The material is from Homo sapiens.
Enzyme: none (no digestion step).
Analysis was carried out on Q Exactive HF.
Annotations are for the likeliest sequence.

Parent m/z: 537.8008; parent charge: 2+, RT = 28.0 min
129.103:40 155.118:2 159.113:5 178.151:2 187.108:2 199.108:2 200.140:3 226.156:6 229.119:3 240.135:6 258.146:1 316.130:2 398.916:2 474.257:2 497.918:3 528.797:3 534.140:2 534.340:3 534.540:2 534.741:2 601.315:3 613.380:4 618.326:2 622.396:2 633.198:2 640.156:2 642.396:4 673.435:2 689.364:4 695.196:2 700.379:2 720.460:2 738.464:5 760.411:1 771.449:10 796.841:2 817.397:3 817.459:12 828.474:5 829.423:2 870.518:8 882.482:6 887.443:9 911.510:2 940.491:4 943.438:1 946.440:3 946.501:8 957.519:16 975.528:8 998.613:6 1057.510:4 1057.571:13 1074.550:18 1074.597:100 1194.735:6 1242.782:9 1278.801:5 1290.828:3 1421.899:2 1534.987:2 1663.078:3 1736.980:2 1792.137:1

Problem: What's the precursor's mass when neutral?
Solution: The neutral mass is 1073.587 Da, from (m/z − 1.00728) × 2.

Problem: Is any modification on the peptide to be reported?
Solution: No modifications to list.

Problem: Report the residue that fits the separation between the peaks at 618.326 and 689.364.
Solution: Gap: 71.038 | Match: alanine (A) | Residue mass: 71.037

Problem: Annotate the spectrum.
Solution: 229.119 (y2-H2O), 240.135 (b2-H2O), 258.146 (b2), 528.797 (prec-H2O^2), 618.326 (y5), 642.396 (b6), 689.364 (y6), 817.459 (y7), 828.474 (b7), 940.491 (b8-NH3), 946.501 (y8), 957.519 (b8), 1074.597 (prec)

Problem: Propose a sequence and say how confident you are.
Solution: KEKAGKWEV - 99%

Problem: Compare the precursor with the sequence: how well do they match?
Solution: The m/z calculates to 537.8007, so the error is +0.1 ppm.

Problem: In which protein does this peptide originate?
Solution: Ribosome biogenesis protein NSA2 homolog (NSA2, O95478), residues 111 to 119.

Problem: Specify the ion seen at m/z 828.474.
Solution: Ion: b7. m/z: 828.474. Corresponds to the first 7 residues (KEKAGKW), charge 1+.

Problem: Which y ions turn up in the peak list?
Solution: y5, y6, y7 and y8.